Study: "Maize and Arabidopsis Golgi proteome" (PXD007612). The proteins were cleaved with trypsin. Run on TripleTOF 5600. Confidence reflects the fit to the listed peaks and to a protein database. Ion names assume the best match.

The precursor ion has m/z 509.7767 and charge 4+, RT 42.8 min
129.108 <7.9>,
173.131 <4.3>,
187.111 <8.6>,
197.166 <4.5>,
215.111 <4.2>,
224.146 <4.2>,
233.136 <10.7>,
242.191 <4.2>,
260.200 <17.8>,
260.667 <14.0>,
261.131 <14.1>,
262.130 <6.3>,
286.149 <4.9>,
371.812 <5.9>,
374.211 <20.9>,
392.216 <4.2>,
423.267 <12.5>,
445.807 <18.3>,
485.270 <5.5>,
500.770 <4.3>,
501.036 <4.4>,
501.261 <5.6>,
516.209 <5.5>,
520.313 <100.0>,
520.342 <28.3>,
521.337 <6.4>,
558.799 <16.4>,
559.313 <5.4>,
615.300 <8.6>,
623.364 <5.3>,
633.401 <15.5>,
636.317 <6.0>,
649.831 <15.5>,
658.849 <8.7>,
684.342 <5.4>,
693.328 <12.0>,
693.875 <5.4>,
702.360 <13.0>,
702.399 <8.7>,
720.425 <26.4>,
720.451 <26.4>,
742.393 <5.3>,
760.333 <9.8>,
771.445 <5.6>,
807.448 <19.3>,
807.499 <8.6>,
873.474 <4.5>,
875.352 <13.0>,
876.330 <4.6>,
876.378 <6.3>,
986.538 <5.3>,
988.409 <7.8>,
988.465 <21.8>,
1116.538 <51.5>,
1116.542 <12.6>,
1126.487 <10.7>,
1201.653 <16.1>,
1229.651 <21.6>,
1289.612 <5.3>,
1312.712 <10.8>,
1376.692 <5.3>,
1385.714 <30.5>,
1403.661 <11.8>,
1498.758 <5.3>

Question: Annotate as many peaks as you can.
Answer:
| m/z | ion |
|---|---|
| 260.20 | y2 +LK |
| 423.27 | y3 +Y |
| 520.31 | y4 +P |
| 260.67 | y4^2+ |
| 633.40 | y5 +L |
| 720.43 | y6 +S |
| 807.45 | y7 +S |
| 242.19 | b2 +KL |
| 501.26 | b8^2+ |
| 1116.54 | b9 +D |
| 1229.65 | b10 +L |
| 615.30 | b10^2+ |
| 658.85 | b11^2+ +S |
| 1403.66 | b12 +S |
| 702.36 | b12^2+ |
| 702.40 | y6-H2O |
| 649.83 | b11-H2O^2+ |
| 1385.71 | b12-H2O |
| 693.33 | b12-H2O^2+ |
| 1498.76 | b13-H2O |
| 286.15 | internal-RE |
| 374.21 | internal-LPY |
| 516.21 | internal-REDD |

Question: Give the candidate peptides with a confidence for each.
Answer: KLDMIREDDLSSLPYLK
Chance of being right: 0.99

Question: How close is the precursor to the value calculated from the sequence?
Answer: Since the calculated m/z is 509.7738, the error works out to +5.7 ppm.